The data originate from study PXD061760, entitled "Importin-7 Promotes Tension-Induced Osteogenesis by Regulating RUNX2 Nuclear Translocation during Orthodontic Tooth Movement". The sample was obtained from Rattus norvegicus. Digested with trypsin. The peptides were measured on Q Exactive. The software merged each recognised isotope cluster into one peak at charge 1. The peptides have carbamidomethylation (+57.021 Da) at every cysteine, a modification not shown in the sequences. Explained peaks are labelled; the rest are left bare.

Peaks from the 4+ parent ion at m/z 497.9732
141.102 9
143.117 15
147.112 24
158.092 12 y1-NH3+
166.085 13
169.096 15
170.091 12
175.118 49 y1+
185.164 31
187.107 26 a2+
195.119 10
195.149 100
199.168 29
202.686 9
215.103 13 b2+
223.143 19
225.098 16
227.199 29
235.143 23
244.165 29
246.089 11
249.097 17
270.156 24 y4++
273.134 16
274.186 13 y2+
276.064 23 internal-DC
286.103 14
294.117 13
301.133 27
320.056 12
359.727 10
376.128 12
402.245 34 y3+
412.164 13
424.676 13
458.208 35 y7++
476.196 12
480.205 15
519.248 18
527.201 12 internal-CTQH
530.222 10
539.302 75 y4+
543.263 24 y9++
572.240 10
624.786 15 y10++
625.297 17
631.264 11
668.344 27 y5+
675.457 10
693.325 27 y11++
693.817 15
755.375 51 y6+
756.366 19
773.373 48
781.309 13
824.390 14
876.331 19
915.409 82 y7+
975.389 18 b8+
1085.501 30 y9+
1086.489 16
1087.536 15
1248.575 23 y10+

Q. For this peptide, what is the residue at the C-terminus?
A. R = arginine.

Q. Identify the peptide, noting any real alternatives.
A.
* VDCTQHYAVCSEHQVR - almost certain, 99%

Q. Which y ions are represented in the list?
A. y1, y2, y3, y4, y5, y6, y7, y9, y10 and y11.

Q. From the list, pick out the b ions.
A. b2 and b8.